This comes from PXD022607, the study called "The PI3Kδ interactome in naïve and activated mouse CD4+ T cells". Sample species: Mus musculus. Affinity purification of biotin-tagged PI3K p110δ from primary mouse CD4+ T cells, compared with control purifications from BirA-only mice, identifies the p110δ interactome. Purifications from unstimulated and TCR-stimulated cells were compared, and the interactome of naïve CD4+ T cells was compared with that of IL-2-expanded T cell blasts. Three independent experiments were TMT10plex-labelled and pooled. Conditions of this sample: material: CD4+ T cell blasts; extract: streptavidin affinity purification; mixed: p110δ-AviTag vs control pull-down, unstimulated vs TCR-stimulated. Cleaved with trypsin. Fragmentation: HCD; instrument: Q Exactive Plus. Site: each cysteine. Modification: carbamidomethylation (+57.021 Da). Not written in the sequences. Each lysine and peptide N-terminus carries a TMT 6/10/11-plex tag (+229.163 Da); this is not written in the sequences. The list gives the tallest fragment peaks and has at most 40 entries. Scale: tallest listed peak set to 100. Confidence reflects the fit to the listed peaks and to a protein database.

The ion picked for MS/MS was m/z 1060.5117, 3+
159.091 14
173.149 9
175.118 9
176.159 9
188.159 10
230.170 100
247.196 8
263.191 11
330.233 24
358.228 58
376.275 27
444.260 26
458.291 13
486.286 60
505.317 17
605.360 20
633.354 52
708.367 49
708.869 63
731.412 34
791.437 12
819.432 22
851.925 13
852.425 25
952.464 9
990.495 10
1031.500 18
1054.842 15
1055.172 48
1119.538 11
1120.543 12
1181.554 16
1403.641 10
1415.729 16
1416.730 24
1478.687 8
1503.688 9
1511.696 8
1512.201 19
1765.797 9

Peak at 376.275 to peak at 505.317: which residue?
Peak-to-peak difference 129.042; matches glutamate (E), residue mass 129.043.

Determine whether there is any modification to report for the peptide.
The answer is no.

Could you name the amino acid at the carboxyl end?
Lysine, written K.

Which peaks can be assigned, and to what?
| m/z | ion |
|---|---|
| 159.091 | imm(W) |
| 230.170 | whole tag |
| 330.233 | a1 |
| 358.228 | b1 |
| 376.275 | y1 |
| 444.260 | y5²⁺ |
| 458.291 | a2 |
| 486.286 | b2 |
| 505.317 | y2 |
| 605.360 | a3 |
| 633.354 | b3 |
| 708.367 | y10²⁺ |
| 708.869 | y10²⁺+i |
| 731.412 | y4 |
| 791.437 | a4 |
| 819.432 | b4 |
| 851.925 | y13²⁺ |
| 852.425 | y13²⁺+i |
| 990.495 | b6 |
| 1054.842 | precursor-NH3³⁺ |
| 1055.172 | precursor-NH3³⁺+i |
| 1119.538 | b7 |
| 1120.543 | b7+i |
| 1415.729 | y10 |
| 1416.730 | y10+i |

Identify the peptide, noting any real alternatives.
QQFWGNEGTAEGTEPSQSERPEEK, very high

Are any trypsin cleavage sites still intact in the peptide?
No.

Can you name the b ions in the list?
b1, b2, b3, b4, b6 and b7.